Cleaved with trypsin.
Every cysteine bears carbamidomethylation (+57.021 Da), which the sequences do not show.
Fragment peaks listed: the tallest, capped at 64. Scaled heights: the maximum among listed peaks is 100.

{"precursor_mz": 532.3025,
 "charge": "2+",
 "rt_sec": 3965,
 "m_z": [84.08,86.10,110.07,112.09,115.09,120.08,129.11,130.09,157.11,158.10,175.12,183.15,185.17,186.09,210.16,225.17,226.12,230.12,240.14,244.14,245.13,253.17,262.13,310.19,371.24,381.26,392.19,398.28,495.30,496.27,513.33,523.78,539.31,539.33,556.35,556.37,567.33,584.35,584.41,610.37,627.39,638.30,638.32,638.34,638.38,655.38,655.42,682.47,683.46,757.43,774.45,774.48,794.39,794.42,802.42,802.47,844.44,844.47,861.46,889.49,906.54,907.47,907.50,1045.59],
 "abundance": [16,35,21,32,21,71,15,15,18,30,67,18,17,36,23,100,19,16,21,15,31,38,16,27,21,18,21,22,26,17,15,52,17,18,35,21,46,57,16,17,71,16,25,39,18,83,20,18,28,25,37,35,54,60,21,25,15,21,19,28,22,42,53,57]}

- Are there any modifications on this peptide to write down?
  No.

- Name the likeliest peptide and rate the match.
  RLGVSAAFSR (confidence 0.99)

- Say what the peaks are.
  112.09: Imm-R-NH3, 120.08: Imm-F, 157.11: y1-H2O, 175.12: y1, 244.14: y2-H2O, 245.13: y2-NH3, 253.17: b2-NH3, 392.19: y3-NH3, 495.30: b5-H2O, 523.78: precursor-NH3++, 567.33: b6-NH3, 584.35: b6, 627.39: a7, 638.32: y6, 655.38: b7, 794.42: y8, 802.47: b8, 889.49: b9, 907.50: y9

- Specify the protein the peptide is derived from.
  Valine--tRNA ligase (valS, P56000, Helicobacter pylori), residues 139 to 148.

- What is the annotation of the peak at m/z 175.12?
  It is y1 at m/z 175.12: the last residue (R), charge 1+.